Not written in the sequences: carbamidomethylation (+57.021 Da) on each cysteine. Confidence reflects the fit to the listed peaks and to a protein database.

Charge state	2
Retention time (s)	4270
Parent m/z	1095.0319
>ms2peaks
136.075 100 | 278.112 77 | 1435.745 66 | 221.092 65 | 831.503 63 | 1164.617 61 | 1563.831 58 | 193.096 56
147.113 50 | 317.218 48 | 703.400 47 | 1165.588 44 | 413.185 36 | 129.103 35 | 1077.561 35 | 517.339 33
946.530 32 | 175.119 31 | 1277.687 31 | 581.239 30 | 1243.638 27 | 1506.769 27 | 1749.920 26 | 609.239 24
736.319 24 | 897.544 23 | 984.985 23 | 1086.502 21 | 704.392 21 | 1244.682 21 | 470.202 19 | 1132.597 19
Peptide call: GYGYGQGAGTLSMDKGESLGIK [secure]
PTMs: none | Formula: C94H149N25O33S | Calculated monoisotopic mass: 2188.0470 Da | Mass error: +1.0 ppm | Intensity explained: 72% | Bond coverage: 13 of 21 | Source protein: Cysteine and glycine-rich protein 1 (Csrp1, P47875) | Precursor neutral mass: 2188.049 Da
Annotated peaks: {"147.113": "y1", "317.218": "y3", "517.339": "y5", "703.400": "y7", "831.503": "y8", "946.530": "y9", "1077.561": "y10", "1277.687": "y12", "1435.745": "y14", "1506.769": "y15", "1563.831": "y16", "984.985": "y20++", "221.092": "b2", "278.112": "b3", "129.103": "y1-H2O", "609.239": "b6-NH3", "736.319": "b8-H2O", "193.096": "a2", "1086.502": "prec-NH3++", "136.075": "immonium Y"}

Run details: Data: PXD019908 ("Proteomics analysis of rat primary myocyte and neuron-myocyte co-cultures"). Sample organism: Rattus norvegicus. The sample: material: neonatal cardiomyocyte and sympathetic neuron co-culture cells; treatment: co-culture with sympathetic stellate neurons. The peptides result from digestion with trypsin. The instrument in this experiment was Q Exactive.